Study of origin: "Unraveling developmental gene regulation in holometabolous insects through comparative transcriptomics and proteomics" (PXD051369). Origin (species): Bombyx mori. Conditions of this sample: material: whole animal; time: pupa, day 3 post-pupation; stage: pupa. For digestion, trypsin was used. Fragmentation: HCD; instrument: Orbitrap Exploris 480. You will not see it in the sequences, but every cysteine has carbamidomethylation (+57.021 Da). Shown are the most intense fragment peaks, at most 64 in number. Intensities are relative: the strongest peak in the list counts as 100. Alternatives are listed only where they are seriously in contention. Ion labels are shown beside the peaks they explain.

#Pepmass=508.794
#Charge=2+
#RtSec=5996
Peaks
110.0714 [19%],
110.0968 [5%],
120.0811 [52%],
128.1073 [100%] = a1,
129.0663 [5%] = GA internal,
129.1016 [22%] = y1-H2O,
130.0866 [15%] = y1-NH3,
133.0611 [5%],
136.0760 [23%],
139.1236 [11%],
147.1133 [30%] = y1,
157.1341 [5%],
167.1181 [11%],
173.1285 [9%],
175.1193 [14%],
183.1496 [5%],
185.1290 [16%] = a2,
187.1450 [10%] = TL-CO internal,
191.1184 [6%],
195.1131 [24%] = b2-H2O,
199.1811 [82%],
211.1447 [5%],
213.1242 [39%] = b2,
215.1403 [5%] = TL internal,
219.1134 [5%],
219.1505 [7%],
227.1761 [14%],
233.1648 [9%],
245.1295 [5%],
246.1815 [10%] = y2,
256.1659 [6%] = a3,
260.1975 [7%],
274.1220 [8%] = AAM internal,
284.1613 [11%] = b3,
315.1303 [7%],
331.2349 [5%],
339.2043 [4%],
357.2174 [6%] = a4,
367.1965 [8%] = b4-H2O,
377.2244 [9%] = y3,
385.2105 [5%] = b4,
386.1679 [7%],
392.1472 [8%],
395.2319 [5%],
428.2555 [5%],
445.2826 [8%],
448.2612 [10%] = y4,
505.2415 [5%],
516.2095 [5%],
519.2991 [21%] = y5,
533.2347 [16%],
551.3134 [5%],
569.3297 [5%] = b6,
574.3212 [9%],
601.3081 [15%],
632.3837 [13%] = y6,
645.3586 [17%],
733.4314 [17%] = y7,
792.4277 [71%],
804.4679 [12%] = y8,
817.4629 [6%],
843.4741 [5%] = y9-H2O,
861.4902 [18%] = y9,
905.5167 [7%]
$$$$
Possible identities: {"(ac)-LGATLAAMVK": "85%"}
PTMs: acetylation on the N-terminus | Chemical formula: C45H81N11O13S | Monoisotopic mass: 1015.5736 Da | Explained intensity: 46% | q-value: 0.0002 | Protein: Lipase domain-containing protein (A0A8R1WJH7) | Residues: 171-180 | Species: Bombyx mori | Neutral mass: 1015.573 Da